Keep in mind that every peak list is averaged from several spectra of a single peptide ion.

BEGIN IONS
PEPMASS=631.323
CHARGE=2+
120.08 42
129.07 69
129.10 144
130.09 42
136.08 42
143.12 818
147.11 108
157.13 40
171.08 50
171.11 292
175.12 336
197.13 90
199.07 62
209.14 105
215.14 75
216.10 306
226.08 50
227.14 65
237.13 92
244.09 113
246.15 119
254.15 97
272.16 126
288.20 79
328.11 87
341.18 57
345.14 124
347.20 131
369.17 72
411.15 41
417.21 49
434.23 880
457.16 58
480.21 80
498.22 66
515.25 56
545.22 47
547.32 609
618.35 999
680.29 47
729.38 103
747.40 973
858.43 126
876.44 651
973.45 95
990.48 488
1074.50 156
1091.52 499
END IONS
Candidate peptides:
1) GITNEEAISTAR, probability 99%
Molecular formula: C51H88N16O21; Protein match: Cysteine synthase A (cysK, P0ABK5); Species: Escherichia coli; Order not fixed by the main ion series: G1-I2
Annotated peaks: 143.12 (a2); 171.11 (b2); 175.12 (y1); 197.13 (int. IT-H2O); 215.14 (int. IT); 216.10 (int. TN); 226.08 (int. NE-H2O); 244.09 (int. NE); 246.15 (y2); 254.15 (b3-H2O); 272.16 (b3); 345.14 (int. TNE); 347.20 (y3); 369.17 (b4-NH3); 417.21 (y4-NH3); 434.23 (y4); 498.22 (b5-NH3); 515.25 (b5); 547.32 (y5); 618.35 (y6); 729.38 (y7-H2O); 747.40 (y7); 858.43 (y8-H2O); 876.44 (y8); 973.45 (y9-NH3); 990.48 (y9); 1074.50 (y10-NH3); 1091.52 (y10)

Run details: Sample species: Escherichia coli. Fragmentation | HCD.